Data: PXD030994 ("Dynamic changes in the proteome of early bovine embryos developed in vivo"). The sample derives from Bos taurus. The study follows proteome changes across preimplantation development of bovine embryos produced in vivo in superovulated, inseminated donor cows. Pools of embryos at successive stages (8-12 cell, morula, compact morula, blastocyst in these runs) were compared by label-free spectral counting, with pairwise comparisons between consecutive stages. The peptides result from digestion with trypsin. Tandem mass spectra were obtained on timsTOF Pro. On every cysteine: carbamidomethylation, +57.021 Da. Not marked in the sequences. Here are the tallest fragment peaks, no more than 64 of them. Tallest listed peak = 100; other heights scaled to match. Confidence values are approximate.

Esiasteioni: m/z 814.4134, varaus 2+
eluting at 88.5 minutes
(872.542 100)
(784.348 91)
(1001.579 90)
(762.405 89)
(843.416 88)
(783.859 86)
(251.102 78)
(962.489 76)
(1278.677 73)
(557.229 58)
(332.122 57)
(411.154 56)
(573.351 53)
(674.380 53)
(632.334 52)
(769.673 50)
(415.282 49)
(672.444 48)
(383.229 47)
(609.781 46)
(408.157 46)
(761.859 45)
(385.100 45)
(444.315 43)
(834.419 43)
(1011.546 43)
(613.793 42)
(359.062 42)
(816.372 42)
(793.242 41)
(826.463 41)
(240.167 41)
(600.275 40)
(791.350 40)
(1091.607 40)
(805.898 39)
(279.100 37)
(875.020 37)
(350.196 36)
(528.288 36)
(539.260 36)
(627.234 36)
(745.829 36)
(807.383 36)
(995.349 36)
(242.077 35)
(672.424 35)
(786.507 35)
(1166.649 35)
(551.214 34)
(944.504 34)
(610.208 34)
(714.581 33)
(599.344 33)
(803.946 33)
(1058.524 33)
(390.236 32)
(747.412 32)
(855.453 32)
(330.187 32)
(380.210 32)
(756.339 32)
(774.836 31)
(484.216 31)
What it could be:
1. DYANYESLVEIIAK 99%
Theoretical neutral mass: 1626.8141 Da
Matched intensity: 23%
Bond coverage: 7 of 13
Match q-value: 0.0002
Fragment assignments: {"251.10": "a2", "279.10": "b2", "332.12": "b3-H2O", "444.32": "y4", "573.35": "y5", "610.21": "b5-NH3", "627.23": "b5", "672.42": "y6", "805.90": "parent-NH3²⁺", "872.54": "y8", "1001.58": "y9", "1278.68": "y11"}